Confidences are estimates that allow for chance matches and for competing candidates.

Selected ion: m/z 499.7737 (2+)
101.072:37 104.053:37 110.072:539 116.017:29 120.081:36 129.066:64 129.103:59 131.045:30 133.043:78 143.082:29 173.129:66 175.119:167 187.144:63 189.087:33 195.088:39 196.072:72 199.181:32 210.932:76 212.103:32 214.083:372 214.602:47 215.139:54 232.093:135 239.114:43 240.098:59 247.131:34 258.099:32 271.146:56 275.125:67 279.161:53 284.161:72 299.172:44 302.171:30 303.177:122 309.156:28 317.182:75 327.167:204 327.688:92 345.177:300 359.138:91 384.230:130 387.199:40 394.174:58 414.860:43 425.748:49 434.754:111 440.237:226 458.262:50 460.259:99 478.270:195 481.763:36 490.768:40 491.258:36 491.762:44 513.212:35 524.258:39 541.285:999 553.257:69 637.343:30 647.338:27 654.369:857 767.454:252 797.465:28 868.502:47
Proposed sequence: (+43.01)-STLITHQR, secure, 99%
Molecular formula: C41H71N15O14; Calculated mass: 997.5305 Da; Explained intensity: 74%
Marked peaks: y_1 at 175.119, y_2 at 303.177, y_3 at 440.237, y_4 at 541.285, y_4++ at 271.146, y_5 at 654.369, y_5++ at 327.688, y_6 at 767.454, y_6++ at 384.230, y_7 at 868.502, y_7++ at 434.754, b_1 at 131.045, b_2 at 232.093, b_3 at 345.177, b_4 at 458.262, y_4-NH3 at 524.258, y_5-NH3 at 637.343, y_7-H2O++ at 425.748, b_2-H2O at 214.083, b_3-H2O at 327.167, a_3 at 317.182, prec-H2O++ at 490.768, prec-NH3++ at 491.258, int(TL-CO) at 187.144, int(TL) at 215.139, int(TH) at 239.114, Imm-Q at 101.072, Imm-H at 110.072, prec-NH3++ iso1 at 491.762

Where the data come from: Sample species: Homo sapiens. Conditions of this sample: strain: U2OS; material: cells; method: Q Exactive HF; fraction: F4. The fragmentation method was HCD.